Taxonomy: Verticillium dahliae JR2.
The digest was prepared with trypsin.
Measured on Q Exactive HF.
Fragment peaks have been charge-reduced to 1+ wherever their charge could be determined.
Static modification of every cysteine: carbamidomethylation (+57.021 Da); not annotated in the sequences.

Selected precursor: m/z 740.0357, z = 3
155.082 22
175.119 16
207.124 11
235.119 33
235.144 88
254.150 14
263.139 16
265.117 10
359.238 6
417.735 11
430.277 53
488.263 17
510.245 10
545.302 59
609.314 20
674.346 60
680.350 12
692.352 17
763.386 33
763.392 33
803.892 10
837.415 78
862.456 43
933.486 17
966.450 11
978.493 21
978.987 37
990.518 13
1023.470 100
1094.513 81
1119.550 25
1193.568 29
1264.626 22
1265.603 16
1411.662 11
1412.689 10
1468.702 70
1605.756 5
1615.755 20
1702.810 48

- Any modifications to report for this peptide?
  No, none.

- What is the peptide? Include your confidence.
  {"VYPGVPHGFAVAGEYEDAAIR": "near certain"}

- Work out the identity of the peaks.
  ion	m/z
y1	175.119
y3	359.238
y4	430.277
y5	545.302
y6	674.346
y7	837.415
y8	966.450
y9	1023.470
y10	1094.513
y11	1193.568
y12	1264.626
y13	1411.662
y14	1468.702
y15	1605.756
y16	1702.810
y19^2	978.493
b2	263.139
a2	235.144
internal PG	155.082
internal PH-CO	207.124
internal PH	235.119
internal PGV	254.150
internal PGVPH	488.263
internal PHGFA	510.245
internal PHGFAV	609.314
y19^2 iso1	978.987